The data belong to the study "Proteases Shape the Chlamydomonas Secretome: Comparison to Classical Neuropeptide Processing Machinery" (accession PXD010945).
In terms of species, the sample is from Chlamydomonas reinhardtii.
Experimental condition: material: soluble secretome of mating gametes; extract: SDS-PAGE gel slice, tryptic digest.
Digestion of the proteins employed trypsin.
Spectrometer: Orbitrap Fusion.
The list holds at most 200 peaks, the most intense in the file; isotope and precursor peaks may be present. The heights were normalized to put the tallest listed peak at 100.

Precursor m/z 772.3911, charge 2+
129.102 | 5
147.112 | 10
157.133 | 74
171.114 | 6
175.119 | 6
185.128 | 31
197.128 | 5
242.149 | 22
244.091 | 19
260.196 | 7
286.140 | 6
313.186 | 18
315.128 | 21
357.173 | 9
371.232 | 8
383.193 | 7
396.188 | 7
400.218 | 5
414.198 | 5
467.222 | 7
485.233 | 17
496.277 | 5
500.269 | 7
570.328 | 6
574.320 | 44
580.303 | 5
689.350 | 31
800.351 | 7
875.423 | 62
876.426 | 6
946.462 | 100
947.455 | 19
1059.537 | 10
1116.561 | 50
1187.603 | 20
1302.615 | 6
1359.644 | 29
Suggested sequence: ALGDAGLAWDGQEIK
Posterior probability: 99%
Alternatives: none in contention
Formula: C68H106N18O23 | Calculated mass: 1542.7678 Da | Precursor error: -0.1 ppm | Matched intensity: 90% | Backbone bonds with an ion: 11 of 14 | Source protein: 3-oxoacyl-[acyl-carrier-protein] synthase (CHLRE_07g335300v5, A8JCK1) | Location: 126-140 | Taxon: Chlamydomonas reinhardtii | Neutral mass: 1542.768 Da
Peak identities:
* 147.112 = y(1)
* 260.196 = y(2)
* 574.320 = y(5)
* 689.350 = y(6)
* 875.423 = y(7)
* 946.462 = y(8)
* 1059.537 = y(9)
* 1116.561 = y(10)
* 1187.603 = y(11)
* 1302.615 = y(12)
* 1359.644 = y(13)
* 185.128 = b(2)
* 242.149 = b(3)
* 357.173 = b(4)
* 485.233 = b(6)
* 129.102 = y(1)-H2O
* 371.232 = y(3)-H2O
* 500.269 = y(4)-NH3
* 467.222 = b(6)-H2O
* 580.303 = b(7)-H2O
* 157.133 = a(2)
* 171.114 = LG internal
* 244.091 = GDA internal
* 286.140 = LGD internal
* 313.186 = AGLA internal
* 315.128 = GQE internal
* 876.426 = y(7) isotope